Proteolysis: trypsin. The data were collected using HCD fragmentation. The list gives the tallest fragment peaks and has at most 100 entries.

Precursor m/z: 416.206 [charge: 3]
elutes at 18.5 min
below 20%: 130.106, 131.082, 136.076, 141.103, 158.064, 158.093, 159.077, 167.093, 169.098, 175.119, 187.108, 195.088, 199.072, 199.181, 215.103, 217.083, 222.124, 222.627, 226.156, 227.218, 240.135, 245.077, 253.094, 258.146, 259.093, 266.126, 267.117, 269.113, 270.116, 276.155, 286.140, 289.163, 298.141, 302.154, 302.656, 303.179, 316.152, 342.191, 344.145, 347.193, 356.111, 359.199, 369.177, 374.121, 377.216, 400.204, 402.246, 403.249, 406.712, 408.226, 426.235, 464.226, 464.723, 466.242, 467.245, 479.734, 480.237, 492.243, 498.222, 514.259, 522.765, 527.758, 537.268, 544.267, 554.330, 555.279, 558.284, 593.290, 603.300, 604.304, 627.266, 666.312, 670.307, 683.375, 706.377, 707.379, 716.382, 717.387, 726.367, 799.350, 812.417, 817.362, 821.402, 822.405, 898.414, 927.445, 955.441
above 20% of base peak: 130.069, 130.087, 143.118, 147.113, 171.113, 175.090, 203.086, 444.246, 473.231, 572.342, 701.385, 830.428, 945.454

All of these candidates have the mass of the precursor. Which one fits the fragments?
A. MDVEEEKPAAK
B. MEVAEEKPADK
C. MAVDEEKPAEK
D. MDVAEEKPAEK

The answer is C.

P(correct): 99%
Labelled peaks:
mz,ion
130.069,y2-NH3++
130.087,y1-NH3
141.103,internal-PA-CO
143.118,internal-AV-CO
147.113,y1
169.098,internal-PA
171.113,internal-AV
175.090,a2
187.108,internal-VD-CO
203.086,b2
215.103,internal-VD
217.083,internal-DE-CO
222.627,y4++
226.156,internal-KP
245.077,internal-DE
258.146,y2-H2O
259.093,internal-EE
276.155,y2
286.140,internal-AVD
298.141,internal-PAE
302.154,b3
342.191,y6-H2O++
344.145,internal-VDE
347.193,y3
356.111,internal-DEE-H2O
374.121,internal-DEE
406.712,y7-H2O++
426.235,y4-H2O
444.246,y4
464.226,y8-H2O++
464.723,y8-NH3++
473.231,y8++
522.765,y9++
554.330,y5-H2O
558.284,y10++
572.342,y5
683.375,y6-H2O
701.385,y6
812.417,y7-H2O
830.428,y7
927.445,y8-H2O
945.454,y8